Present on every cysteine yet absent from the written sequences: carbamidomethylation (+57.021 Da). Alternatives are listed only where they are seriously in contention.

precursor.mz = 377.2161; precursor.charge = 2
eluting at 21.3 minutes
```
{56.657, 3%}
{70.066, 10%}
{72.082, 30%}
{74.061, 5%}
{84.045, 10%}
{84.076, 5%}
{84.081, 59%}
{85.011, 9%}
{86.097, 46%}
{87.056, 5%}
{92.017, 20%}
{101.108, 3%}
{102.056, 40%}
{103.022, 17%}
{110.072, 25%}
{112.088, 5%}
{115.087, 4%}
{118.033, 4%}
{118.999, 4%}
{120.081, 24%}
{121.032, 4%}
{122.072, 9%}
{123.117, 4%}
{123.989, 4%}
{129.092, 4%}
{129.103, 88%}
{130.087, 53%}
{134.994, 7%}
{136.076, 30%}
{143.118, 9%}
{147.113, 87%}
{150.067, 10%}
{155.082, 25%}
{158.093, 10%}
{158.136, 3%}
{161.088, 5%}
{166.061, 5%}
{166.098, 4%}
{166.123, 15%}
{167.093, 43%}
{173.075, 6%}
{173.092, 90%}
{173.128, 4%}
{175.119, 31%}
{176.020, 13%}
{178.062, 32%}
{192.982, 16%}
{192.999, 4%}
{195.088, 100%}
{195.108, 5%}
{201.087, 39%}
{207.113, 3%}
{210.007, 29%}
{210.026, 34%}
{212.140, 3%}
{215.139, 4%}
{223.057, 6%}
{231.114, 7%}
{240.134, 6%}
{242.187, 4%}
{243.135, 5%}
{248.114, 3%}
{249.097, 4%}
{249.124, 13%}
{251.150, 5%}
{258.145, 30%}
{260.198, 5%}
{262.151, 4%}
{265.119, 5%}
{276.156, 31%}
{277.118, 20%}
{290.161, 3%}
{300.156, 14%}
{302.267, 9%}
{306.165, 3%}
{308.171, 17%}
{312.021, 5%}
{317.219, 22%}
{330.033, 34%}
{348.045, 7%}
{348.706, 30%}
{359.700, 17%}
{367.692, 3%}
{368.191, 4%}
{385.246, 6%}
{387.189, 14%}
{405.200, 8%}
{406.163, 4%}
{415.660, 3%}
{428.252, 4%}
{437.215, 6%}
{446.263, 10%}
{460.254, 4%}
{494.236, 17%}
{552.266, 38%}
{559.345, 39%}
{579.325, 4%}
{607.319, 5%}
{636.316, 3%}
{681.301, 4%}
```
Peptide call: GHLEGLK
How sure: firm
Elemental formula: C33H56N10O10; Calculated monoisotopic mass: 752.4181 Da; Matched intensity: 45%; Bond coverage: 6 of 6; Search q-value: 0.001; Protein match: Aspartate aminotransferase (AAT, D7FVR8); Location: 331-337; Neutral mass: 752.418 Da
Peaks accounted for:
147.113	y(1)
260.198	y(2)
317.219	y(3)
446.263	y(4)
559.345	y(5)
348.706	y(6) 2+
195.088	b(2)
308.171	b(3)
437.215	b(4)
494.236	b(5)
607.319	b(6)
129.103	y(1)-H2O
130.087	y(1)-NH3
242.187	y(2)-H2O
428.252	y(4)-H2O
290.161	b(3)-H2O
167.093	a(2)
579.325	a(6)
300.156	internal LEG
84.045	imm(E-H2O)
84.081	imm(K-NH3)
86.097	imm(L/I)
101.108	imm(K)
102.056	imm(E)
110.072	imm(H)

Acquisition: In terms of species, the sample is from Ectocarpus siliculosus. Recorded for this sample: strain: Ec32; material: histones from isolated nuclei; extract: acid-extracted histones, SDS-PAGE gel band, protease digest. Digestion protease: trypsin. These are HCD spectra acquired on Q Exactive HF-X.